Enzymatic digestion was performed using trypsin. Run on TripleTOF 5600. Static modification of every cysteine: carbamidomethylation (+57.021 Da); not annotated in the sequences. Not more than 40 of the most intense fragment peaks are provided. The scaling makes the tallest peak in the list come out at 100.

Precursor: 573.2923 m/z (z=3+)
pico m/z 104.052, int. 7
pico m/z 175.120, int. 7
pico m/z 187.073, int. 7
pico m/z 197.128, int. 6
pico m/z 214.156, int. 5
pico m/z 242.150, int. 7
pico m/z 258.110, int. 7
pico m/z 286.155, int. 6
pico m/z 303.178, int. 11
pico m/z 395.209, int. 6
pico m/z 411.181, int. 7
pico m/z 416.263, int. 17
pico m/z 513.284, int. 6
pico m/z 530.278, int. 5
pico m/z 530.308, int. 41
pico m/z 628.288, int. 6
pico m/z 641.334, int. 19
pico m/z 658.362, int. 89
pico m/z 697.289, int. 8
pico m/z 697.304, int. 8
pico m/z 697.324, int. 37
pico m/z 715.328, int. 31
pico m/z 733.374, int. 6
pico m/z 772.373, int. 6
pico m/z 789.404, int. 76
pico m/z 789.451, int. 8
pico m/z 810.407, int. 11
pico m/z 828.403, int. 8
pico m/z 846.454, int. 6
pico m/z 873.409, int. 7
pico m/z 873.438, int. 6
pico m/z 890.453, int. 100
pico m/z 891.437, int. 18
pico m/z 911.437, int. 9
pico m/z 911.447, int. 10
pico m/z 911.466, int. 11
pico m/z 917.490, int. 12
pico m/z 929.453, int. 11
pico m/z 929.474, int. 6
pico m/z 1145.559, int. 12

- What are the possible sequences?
  QLGEAESITMQNLQR
Assignment confidence: almost certain, 99%

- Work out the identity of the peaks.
  890.453  y_7
658.362  y_5
789.404  y_6
530.308  y_4
697.324  b_7-H2O
715.328  b_7
641.334  y_5-NH3
416.263  y_3
810.407  b_8-H2O
929.453  b_9
303.178  y_2
911.447  b_9-H2O
828.403  b_8
258.110  int GEA
411.181  b_4-NH3
242.150  b_2
175.120  y_1
104.052  imm. M
187.073  int GE
286.155  y_2-NH3
873.438  y_7-NH3
772.373  y_6-NH3
513.284  y_4-NH3
395.209  y_6(2+)
628.288  b_6
214.156  a_2

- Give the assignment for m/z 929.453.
  You are looking at b_9 at m/z 929.453, which corresponds to the first 9 residues (QLGEAESIT), charge 1+.

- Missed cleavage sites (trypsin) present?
  Zero.